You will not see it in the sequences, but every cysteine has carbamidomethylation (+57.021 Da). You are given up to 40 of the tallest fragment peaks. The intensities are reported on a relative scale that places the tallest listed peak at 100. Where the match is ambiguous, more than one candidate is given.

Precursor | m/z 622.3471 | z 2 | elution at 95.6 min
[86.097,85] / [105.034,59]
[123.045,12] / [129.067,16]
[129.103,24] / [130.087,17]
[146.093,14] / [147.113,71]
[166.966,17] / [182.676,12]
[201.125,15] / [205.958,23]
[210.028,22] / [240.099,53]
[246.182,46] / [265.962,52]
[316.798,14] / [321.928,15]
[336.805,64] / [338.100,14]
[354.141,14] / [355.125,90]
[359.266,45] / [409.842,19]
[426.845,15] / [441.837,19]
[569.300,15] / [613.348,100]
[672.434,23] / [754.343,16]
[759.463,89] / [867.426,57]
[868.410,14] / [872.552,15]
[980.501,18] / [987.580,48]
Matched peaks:
ion	m/z
imm L/I	86.097
y1-H2O	129.103
y1-NH3	130.087
y1	147.113
int. LS	201.125
b2-NH3	240.099
y2	246.182
b3-H2O	354.141
b3-NH3	355.125
y3	359.266
parent-H2O²⁺	613.348
y6	672.434
b7-H2O	754.343
y7	759.463
b8-H2O	867.426
b8-NH3	868.410
y8	872.552
b9-H2O	980.501
y9	987.580
First choice: QQDLSEALLVK, probability 0.99
Mods: none
Chemical formula: C54H94N14O19
Theoretical neutral mass: 1242.6820 Da
Bonds covered: 7 of 10
Observed mass: 1242.680 Da

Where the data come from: The study's record names Leishmania tarentolae and Trypanosoma cruzi strain CL Brener. Enzyme: trypsin. Measurements were performed with Q Exactive as the instrument.